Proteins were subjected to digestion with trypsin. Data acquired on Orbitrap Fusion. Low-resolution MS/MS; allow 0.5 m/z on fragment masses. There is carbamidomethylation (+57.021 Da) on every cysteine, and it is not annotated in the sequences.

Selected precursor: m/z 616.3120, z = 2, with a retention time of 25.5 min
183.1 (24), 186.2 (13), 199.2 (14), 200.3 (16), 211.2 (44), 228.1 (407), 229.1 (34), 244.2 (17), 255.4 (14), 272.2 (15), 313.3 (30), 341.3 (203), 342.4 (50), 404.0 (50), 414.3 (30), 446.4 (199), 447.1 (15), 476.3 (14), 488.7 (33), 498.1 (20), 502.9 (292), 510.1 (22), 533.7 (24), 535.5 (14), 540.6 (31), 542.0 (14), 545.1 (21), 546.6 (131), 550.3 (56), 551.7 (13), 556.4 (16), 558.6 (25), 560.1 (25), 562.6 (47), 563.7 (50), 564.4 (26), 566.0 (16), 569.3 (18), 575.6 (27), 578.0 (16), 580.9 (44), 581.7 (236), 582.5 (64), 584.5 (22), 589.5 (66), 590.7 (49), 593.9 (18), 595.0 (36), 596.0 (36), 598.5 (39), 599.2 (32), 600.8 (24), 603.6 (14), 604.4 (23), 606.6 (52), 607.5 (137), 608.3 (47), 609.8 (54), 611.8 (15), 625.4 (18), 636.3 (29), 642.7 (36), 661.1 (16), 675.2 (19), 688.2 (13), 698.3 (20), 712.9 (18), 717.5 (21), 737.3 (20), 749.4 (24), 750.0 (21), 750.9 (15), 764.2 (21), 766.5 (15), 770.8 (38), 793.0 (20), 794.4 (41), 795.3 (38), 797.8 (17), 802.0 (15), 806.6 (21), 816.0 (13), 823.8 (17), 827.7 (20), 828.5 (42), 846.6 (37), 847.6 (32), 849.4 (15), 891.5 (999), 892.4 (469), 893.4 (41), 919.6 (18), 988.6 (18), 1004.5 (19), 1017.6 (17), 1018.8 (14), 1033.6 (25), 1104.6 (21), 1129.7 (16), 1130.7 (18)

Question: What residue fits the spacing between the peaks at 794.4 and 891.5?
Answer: The gap is 97.1, which matches proline (P), residue mass 97.1.

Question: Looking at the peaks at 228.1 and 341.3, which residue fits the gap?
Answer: The peaks are 113.2 apart, matching leucine or isoleucine (L/I) with residue mass 113.1.

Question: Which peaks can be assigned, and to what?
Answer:
794.4 y(7)
891.5 y(8)
446.4 y(8)^2
502.9 y(9)^2
228.1 b(2)
341.3 b(3)
828.5 b(8)
211.2 b(2)-NH3
313.3 a(3)
607.5 prec-H2O^2
892.4 y(8) M+1

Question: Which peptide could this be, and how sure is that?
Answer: LNIPGM[+15.9949]SVCPK 99%

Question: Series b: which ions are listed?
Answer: b2, b3 and b8.

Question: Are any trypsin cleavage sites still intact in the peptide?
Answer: Zero.

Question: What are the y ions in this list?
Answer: y7, y8 and y9.